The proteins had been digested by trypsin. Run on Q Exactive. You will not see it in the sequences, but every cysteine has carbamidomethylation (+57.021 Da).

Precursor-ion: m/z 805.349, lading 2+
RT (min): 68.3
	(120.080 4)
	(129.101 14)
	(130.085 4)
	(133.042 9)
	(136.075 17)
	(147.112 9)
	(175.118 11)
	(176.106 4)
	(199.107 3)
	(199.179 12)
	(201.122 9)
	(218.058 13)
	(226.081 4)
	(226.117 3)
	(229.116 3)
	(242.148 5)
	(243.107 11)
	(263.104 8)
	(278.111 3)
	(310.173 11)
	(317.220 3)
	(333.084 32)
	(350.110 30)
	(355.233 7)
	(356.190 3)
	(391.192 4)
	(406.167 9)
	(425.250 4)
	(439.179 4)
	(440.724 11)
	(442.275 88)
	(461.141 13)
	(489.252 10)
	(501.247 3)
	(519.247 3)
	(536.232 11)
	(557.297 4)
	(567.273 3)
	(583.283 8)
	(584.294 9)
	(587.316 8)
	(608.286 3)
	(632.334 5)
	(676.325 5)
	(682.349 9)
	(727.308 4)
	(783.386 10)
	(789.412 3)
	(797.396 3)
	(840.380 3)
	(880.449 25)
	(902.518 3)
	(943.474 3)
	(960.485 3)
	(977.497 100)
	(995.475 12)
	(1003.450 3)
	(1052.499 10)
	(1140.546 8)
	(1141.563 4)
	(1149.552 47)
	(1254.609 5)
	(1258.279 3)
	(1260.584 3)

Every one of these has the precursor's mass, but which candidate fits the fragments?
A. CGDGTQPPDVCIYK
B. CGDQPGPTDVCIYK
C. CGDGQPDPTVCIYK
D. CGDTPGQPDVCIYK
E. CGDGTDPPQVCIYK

Which one? B, CGDQPGPTDVCIYK.

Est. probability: 99%
Marked peaks: y10 at 1149.552; b3 at 333.084; imm(Y) at 136.075; y1-H2O at 129.101; b2 at 218.058; b4 at 461.141; y8 at 995.475; y2 at 310.173; y9 at 1052.499; y1 at 147.112; a1 at 133.042; y5 at 682.349; y4 at 583.283; y1-NH3 at 130.085; y11-NH3 at 1260.584; internal PGPTDV at 567.273